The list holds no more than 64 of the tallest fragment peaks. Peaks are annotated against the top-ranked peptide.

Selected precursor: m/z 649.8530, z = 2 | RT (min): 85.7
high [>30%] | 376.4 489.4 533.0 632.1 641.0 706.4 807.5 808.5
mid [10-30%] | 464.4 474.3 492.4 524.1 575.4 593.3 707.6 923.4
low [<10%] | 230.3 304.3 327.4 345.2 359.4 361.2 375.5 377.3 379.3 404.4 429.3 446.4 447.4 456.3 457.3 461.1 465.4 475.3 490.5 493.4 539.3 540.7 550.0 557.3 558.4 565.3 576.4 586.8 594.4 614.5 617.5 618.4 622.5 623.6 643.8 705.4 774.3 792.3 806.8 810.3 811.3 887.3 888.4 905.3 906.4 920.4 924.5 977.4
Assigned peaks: y1-NH3 at 359.4 | b4-H2O at 361.2 | y1 at 376.4 | y1 M+1 at 377.3 | a5 at 464.4 | b5-H2O at 474.3 | b5-H2O M+1 at 475.3 | y2 at 489.4 | y2 M+1 at 490.5 | b5 at 492.4 | b5 M+1 at 493.4 | y8-H2O²⁺ at 524.1 | y8²⁺ at 533.0 | a6 at 565.3 | b6-H2O at 575.4 | b6 at 593.3 | b6 M+1 at 594.4 | precursor-H2O²⁺ at 641.0 | y4 at 706.4 | y4 M+1 at 707.6 | b8-H2O at 792.3 | y5 at 807.5 | y5 M+1 at 808.5 | b8 at 810.3 | b8 M+1 at 811.3 | b9 at 923.4 | b9 M+1 at 924.5
Hits:
- FSSGITGC(cam)IK(tmt) (prob. 0.99)
Modifications: carbamidomethylation on C8 and a TMT 6/10/11-plex tag on K10 | Molecular formula: C54[13C]4H96N13[15N]O17S | Monoisotopic mass: 1297.6903 Da | Share of listed intensity explained: 76% | Bonds covered: 5 of 9 | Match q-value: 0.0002 | Organism: Mus musculus | Residues the ladder does not order: F1-S2, S3-I5, G7-C8

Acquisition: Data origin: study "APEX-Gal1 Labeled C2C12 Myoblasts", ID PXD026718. The sample analysed here came from Mus musculus. Sample conditions: strain: C2C12; material: myoblast cells; treatment: APEX-galectin-1 proximity labeling; extract: streptavidin enrichment of biotinylated proteins. The peptides result from digestion with trypsin. Fragment spectra were generated by CID and measured on Orbitrap Fusion. Expect fragment mass errors of up to 0.5 m/z.